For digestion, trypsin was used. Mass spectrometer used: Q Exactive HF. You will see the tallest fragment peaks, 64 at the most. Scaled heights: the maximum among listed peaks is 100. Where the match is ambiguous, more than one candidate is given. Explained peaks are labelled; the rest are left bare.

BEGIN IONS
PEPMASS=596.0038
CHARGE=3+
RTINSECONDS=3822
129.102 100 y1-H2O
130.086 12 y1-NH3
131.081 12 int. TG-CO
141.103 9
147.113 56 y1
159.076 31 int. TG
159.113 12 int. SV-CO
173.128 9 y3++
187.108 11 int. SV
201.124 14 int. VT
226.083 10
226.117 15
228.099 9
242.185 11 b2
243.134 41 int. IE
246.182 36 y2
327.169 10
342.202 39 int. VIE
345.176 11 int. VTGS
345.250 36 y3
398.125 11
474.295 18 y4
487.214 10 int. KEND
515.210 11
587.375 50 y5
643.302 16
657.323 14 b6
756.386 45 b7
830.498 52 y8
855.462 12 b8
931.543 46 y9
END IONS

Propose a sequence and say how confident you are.
IKENDGVVTGSVIEVVK - 99%

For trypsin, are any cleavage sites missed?
It contains 1, located after K2.